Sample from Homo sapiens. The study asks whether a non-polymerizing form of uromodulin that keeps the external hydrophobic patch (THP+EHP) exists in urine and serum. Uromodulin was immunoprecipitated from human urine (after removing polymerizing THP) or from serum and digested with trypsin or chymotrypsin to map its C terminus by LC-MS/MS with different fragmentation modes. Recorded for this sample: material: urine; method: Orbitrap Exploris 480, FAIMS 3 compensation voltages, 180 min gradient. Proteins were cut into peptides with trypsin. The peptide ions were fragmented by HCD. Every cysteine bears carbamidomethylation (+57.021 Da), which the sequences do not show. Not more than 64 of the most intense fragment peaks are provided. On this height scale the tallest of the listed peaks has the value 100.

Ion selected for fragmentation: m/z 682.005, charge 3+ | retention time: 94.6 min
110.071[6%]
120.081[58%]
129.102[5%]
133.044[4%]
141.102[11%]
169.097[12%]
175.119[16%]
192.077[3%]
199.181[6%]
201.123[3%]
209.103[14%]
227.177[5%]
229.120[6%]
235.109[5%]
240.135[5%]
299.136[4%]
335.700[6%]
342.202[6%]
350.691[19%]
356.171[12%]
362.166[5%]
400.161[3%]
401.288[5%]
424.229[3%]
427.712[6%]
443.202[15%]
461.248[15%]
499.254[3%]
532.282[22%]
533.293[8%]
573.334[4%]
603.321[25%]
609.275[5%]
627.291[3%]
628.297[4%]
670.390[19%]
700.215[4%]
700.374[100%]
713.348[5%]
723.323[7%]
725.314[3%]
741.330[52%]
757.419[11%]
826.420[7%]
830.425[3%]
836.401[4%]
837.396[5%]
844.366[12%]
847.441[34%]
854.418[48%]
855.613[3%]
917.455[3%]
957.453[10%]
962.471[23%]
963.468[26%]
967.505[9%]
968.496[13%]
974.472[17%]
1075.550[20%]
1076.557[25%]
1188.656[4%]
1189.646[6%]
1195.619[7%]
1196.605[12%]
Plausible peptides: {"KQDLDEDLLGCSPGDLLR": "99%"}
Calculated mass: 2042.9943 Da | Bond coverage: 9 of 17 | Taxon: Homo sapiens | Observed mass: 2042.993 Da | Residues the ladder does not order: K1-D7, G14-D15
Fragment assignments: b2-H2O^2 at 120.08, y6 at 670.39, y9 at 974.47, y1 at 175.12, b7 at 844.37, b6-H2O^2 at 356.17, y7 at 757.42, b8 at 957.45, y6^2 at 335.70, int(DLL) at 342.20, y3 at 401.29, b2-NH3 at 240.14, y5 at 573.33, immonium C(cam) at 133.04, y8 at 917.46
Likely interfering peptide: AHFSPSNIILDFPAAGSAAR/3 at m/z 681.35, with b2 at 209.10, b4 at 443.20, y5 at 461.25, y6 at 532.28, y7 at 603.32, b6 at 627.29, y8 at 700.37, b7 at 741.33, y9 at 847.44, b8 at 854.42, y10 at 962.47, b9 at 967.51, y11 at 1075.55, b11 at 1195.62